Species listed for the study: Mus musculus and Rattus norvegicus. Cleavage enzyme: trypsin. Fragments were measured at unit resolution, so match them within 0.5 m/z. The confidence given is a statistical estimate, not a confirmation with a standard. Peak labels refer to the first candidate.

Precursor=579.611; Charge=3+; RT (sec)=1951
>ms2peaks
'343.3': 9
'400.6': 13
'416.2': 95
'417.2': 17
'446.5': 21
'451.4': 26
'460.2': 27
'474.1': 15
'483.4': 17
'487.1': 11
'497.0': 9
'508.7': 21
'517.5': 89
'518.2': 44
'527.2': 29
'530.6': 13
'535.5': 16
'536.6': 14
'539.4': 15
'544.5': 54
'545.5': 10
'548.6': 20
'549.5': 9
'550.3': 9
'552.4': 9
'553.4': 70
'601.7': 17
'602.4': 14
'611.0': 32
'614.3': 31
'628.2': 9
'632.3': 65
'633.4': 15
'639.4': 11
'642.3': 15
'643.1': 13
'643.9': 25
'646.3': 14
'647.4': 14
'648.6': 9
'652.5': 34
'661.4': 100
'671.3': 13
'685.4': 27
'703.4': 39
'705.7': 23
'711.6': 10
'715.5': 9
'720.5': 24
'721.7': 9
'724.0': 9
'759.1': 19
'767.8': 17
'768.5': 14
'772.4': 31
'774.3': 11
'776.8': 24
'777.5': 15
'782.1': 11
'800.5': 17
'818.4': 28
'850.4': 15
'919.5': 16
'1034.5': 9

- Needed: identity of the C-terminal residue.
  R, arginine.

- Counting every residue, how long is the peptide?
  Number of residues: 16.

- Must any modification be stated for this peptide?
  Negative.

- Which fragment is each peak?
  y4 at 416.2 | y6 at 632.3 | y7 at 703.4 | y8 at 818.4 | y9(2+) at 483.4 | y14(2+) at 776.8 | b6 at 671.3 | b7 at 772.4 | b8 at 919.5 | b8(2+) at 460.2 | b9 at 1034.5 | b10(2+) at 553.4 | b11(2+) at 611.0 | b12(2+) at 661.4 | b15(2+) at 782.1 | y7-H2O at 685.4 | b5-NH3 at 539.4 | b10-H2O(2+) at 544.5 | b12-H2O(2+) at 652.5 | b9(2+) or y14(3+) at 518.2 | y4+i at 417.2 | y6+i at 633.4

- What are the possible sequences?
  ALSRQDTFDADTPGSR [firm]

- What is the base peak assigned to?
  At m/z 661.4 the ion is b12(2+), which denotes the first 12 residues (ALSRQDTFDADT), charge 2+.